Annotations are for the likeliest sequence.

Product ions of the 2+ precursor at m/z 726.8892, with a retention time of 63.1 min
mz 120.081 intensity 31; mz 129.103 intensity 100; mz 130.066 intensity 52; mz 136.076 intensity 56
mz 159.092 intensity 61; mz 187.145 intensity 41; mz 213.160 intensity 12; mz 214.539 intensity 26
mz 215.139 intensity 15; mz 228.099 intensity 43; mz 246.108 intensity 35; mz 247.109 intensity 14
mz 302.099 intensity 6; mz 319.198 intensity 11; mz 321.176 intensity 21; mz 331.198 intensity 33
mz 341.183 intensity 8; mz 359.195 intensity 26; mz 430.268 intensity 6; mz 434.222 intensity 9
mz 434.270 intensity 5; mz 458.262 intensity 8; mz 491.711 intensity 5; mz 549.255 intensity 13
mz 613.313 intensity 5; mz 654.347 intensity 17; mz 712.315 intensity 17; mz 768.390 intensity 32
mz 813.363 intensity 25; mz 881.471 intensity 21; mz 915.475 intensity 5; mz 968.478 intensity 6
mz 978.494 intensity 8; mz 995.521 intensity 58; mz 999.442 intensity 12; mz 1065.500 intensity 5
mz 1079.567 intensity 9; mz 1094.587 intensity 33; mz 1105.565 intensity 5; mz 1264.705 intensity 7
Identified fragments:
* 321.176 = y3 +SSK
* 654.347 = y6 +GYL
* 768.390 = y7 +N
* 881.471 = y8 +L
* 995.521 = y9 +N
* 1094.587 = y10 +V
* 1264.705 = y12 +GL
* 246.108 = b3 +STG
* 359.195 = b4 +L
* 458.262 = b5 +V
* 129.103 = y1-H2O
* 978.494 = y9-NH3
* 228.099 = b3-H2O
* 341.183 = b4-H2O
* 331.198 = a4
* 430.268 = a5
* 213.160 = int(LV)
* 136.076 = immonium Y
Peptide call: STGLVNLNGYLSSK
Certainty: very strong
Modifications: none; Formula: C63H105N17O22; Intensity explained: 58%; From protein: Eukaryotic translation initiation factor 2A (PF3D7_1438000, Q8IL87); Organism: Plasmodium falciparum; Observed mass: 1451.764 Da; Residues whose order the peaks leave open: S1-T2, G9-L11, S12-K14

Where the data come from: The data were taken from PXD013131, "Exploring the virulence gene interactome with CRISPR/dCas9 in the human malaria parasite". Organism(s): Plasmodium falciparum 3D7. The peptides result from digestion with trypsin. Fragment spectra were generated by HCD and measured on Q Exactive HF-X.